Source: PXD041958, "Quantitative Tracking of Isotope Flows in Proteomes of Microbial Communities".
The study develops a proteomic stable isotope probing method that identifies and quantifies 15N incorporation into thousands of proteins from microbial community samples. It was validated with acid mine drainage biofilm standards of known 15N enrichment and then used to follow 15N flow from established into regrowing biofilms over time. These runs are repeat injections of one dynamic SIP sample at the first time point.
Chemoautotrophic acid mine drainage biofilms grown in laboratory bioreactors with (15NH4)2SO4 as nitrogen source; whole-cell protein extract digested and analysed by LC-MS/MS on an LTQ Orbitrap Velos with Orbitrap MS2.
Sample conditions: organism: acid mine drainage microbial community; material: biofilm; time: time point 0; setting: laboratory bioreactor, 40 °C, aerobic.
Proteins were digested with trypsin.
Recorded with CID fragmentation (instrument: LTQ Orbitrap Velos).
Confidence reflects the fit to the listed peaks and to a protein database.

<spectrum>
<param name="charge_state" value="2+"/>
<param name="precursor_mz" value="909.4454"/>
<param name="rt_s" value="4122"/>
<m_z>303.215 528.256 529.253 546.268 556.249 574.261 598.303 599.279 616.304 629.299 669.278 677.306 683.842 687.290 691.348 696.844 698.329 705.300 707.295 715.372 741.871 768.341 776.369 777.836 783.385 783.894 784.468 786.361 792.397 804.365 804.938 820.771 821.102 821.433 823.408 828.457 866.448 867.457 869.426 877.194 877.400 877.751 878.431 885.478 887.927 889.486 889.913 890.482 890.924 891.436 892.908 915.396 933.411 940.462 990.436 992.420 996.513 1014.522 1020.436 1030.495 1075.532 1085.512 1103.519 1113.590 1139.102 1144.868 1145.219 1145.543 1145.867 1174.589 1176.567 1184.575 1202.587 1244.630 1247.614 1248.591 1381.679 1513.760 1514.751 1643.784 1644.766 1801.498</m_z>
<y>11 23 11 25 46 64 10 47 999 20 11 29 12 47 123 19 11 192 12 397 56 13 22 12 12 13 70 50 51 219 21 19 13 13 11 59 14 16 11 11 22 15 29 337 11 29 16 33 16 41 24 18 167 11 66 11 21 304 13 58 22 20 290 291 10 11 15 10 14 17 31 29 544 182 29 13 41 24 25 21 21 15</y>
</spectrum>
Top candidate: SFTTHMVEGIVPNTER, 99%
Mods: none
Molecular formula: C78H124N22O26S
Theoretical neutral mass: 1816.8778 Da
Mass error: -0.8 ppm
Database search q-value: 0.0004
Order taken from the database: S1-F2, P12-E15
Labelled peaks: 546.268 -> a5 | 556.249 -> b5-H2O | 574.261 -> b5 | 599.279 -> y5-NH3 | 616.304 -> y5 | 677.306 -> a6 | 687.290 -> b6-H2O | 691.348 -> y12 2+ | 705.300 -> b6 | 715.372 -> y6 | 741.871 -> y13 2+ | 783.385 -> y14-H2O 2+ | 786.361 -> b7-H2O | 792.397 -> y14 2+ | 804.365 -> b7 | 828.457 -> y7 | 885.478 -> y8 | 915.396 -> b8-H2O | 933.411 -> b8 | 990.436 -> b9 | 996.513 -> y9-H2O | 1014.522 -> y9 | 1085.512 -> b10-H2O | 1103.519 -> b10 | 1113.590 -> y10 | 1174.589 -> a11 | 1184.575 -> b11-H2O | 1202.587 -> b11 | 1244.630 -> y11 | 1381.679 -> y12 | 1643.784 -> b15